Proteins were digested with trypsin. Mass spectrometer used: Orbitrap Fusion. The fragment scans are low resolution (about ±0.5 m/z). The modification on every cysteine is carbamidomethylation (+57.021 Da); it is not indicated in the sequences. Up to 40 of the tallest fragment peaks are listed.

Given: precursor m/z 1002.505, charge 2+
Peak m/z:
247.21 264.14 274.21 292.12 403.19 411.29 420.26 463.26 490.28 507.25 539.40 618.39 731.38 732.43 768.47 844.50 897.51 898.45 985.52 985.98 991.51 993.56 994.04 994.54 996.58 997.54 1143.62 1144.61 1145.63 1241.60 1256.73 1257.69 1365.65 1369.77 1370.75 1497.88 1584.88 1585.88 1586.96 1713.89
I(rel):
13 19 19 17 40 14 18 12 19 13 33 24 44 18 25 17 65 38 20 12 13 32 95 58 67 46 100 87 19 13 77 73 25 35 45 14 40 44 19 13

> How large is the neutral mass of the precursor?
Subtract 1.00728 from the m/z and multiply the result by 2: 2002.995 Da.

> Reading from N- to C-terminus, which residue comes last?
Arginine, R.

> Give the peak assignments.
264.14	a(2)
274.21	b(2)-H2O or y(2)
292.12	b(2)
403.19	b(3)-NH3
411.29	y(3)
420.26	b(3)
490.28	b(4)-NH3
507.25	b(4)
539.40	y(4)
618.39	b(5)-NH3
731.38	b(6)-NH3
732.43	b(6)-NH3 iso1
768.47	y(6)
844.50	b(7)-NH3
897.51	y(7)
898.45	y(7) iso1
991.51	b(8)-NH3
993.56	precursor-H2O(2+)
996.58	y(8)
997.54	y(8) iso1
1143.62	y(9)
1144.61	y(9) iso1
1256.73	y(10)
1257.69	y(10) iso1
1369.77	y(11)
1497.88	y(12)
1584.88	y(13)
1585.88	y(13) iso1
1713.89	b(14)-NH3

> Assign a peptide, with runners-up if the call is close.
1. QYQSQLLFVENDQHVR (99%)

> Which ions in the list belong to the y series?
y3, y4, y6, y7, y8, y9, y10, y11, y12 and y13.

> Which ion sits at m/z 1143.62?
The ion at m/z 1143.62 is y(9), corresponding to the last 9 residues (FVENDQHVR), charge 1+.